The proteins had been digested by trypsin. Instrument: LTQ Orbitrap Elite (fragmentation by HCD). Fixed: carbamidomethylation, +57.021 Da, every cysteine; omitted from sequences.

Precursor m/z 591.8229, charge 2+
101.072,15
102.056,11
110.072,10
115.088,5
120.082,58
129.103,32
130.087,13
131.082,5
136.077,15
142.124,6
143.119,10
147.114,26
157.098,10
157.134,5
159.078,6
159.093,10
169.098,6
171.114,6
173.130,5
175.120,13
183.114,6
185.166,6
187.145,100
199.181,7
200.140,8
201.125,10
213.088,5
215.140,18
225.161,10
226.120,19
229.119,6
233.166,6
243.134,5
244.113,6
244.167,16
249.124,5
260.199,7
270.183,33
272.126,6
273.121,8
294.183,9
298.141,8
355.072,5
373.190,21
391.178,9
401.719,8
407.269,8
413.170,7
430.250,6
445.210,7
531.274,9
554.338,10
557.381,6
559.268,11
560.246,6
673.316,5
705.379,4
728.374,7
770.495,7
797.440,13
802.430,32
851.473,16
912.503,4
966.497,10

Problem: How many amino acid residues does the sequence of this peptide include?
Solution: Peptide length = 10 residues.

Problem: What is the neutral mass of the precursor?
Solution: Neutral mass = 2 × (m/z − 1.00728) = 1181.631 Da.

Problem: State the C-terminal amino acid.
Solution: Lysine, symbol K.

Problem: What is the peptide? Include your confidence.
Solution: {"ASNIGWFFIK": "99%"}

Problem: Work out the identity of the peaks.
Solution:
* 120.082 = imm. F
* 129.103 = y1-H2O
* 130.087 = y1-NH3
* 131.082 = a2
* 147.114 = y1
* 159.078 = b2
* 159.093 = imm. W
* 260.199 = y2
* 273.121 = b3
* 391.178 = internal GWF
* 407.269 = y3
* 554.338 = y4
* 797.440 = y6